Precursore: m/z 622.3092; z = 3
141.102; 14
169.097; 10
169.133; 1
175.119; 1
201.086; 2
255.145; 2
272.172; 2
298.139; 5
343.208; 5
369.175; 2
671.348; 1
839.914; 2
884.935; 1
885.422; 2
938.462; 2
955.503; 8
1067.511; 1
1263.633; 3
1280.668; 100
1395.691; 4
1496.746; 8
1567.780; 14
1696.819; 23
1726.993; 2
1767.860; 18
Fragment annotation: {"175.119": "y1 +R", "272.172": "y2 +P", "343.208": "y3 +A", "671.348": "y6 +AQE", "955.503": "y8 +QR", "1280.668": "y11 +PVE", "1395.691": "y12 +D", "1496.746": "y13 +T", "1567.780": "y14 +A", "1696.819": "y15 +E", "1767.860": "y16 +A", "169.097": "b2 +PA", "298.139": "b3 +E", "369.175": "b4 +A", "255.145": "y2-NH3", "1263.633": "y11-NH3", "839.914": "y15-H2O²⁺", "141.102": "a2", "201.086": "int. AE"}
Plausible peptides:
  PAEATDPVEQRAQEAPR: near certain, 99%
PTMs: none
Molecular formula: C77H125N25O29
Mass error: -0.9 ppm
Intensity explained: 96%
From protein: Cholecystokinin (Cck, P09240)
Order not fixed by the main ion series: P7-E9, Q10-R11, A12-E14

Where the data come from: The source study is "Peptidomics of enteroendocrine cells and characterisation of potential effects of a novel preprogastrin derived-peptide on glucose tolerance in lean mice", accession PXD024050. The sample under study is from Mus musculus. Enzyme: none (no digestion step). The spectra were recorded on Q Exactive.